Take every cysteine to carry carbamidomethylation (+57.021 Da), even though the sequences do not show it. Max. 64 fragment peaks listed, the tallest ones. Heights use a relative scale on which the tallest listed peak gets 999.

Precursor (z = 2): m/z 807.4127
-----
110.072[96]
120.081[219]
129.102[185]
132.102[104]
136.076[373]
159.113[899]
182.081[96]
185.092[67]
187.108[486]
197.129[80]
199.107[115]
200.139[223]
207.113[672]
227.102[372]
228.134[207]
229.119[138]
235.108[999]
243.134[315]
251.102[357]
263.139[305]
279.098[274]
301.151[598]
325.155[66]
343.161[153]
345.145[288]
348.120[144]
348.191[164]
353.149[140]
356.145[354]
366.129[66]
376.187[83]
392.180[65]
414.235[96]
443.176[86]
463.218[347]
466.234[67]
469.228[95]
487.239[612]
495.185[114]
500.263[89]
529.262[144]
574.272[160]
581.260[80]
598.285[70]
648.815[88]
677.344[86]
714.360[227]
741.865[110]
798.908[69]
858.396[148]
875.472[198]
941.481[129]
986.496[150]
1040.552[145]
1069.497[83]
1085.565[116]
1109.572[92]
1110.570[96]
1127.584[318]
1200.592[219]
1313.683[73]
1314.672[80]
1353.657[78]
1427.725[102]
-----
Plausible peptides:
1. SVNLDVKHFSPEEL (confidence 0.99)
Molecular formula: C72H112N18O24 | Calculated monoisotopic mass: 1612.8097 Da | Matched intensity: 71% | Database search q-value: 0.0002 | Protein match: Alpha-crystallin B chain (CRYAB, P02511) | Organism: Homo sapiens | Residues whose order the peaks leave open: S1-V2, H8-F9, P11-E12
Ions assigned: 110.072 (immonium H), 120.081 (immonium F), 132.102 (y1), 159.113 (a2), 185.092 (SP internal), 187.108 (b2), 199.107 (PE-CO internal), 200.139 (NL-CO internal), 207.113 (FS-CO internal), 227.102 (PE internal), 228.134 (NL internal), 229.119 (LD internal), 235.108 (FS internal), 243.134 (y2-H2O), 301.151 (b3), 343.161 (NLD internal), 356.145 (PEE internal), 414.235 (b4), 443.176 (SPEE internal), 469.228 (y4-H2O), 487.239 (y4), 500.263 (KHFS internal), 529.262 (b5), 574.272 (y5), 677.344 (b12++), 714.360 (y12++), 741.865 (b13++), 858.396 (y7), 875.472 (b8-H2O), 986.496 (y8), 1040.552 (b9), 1085.565 (y9), 1109.572 (b10-H2O), 1110.570 (b10-H2O isotope), 1127.584 (b10), 1200.592 (y10), 1313.683 (y11), 1427.725 (y12)

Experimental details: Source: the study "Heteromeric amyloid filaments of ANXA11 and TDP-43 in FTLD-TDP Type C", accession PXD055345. Species sampled: Homo sapiens. Experimental condition: material: prefrontal cortex, sarkosyl-insoluble filament extract; clinical group: FTLD-TDP type C; extract: sarkosyl-insoluble, chymotrypsin digest; fraction: 3. enzyme=chymotrypsin. How were the spectra acquired? On Q Exactive Plus, using HCD.